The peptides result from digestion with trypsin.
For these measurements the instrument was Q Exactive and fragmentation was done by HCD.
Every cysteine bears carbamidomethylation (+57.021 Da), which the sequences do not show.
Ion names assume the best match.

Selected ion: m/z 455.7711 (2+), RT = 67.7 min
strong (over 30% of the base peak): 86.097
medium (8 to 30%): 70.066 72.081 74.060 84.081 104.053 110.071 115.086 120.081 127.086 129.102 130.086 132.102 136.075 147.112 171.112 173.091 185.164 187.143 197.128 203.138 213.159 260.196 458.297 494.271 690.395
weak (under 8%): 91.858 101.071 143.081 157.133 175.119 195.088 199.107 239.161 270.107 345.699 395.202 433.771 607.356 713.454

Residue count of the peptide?
A total of 9 residues.

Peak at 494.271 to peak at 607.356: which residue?
The two peaks differ by 113.085; this matches leucine or isoleucine (L/I), residue mass 113.084.

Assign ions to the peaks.
132.10 is y1 +L, 203.14 is y2 +A, 195.09 is b2 +HG, 395.20 is b4 +TV, 494.27 is b5 +V, 607.36 is b6 +L, 690.40 is b7-H2O, 345.70 is b7-H2O 2+, 173.09 is internal TA, 185.16 is internal VL-CO, 213.16 is internal VL, 72.08 is imm. V, 74.06 is imm. T, 86.10 is imm. L/I, 110.07 is imm. H

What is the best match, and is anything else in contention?
HGTVVLTAL
Conf.: 0.99

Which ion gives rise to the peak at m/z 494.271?
m/z 494.271 corresponds to b5, i.e. the first 5 residues (HGTVV), charge 1+.

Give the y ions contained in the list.
y1 and y2.

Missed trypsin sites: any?
Zero.

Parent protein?
Myoglobin (MB, P68082, Equus caballus), residues 65 to 73.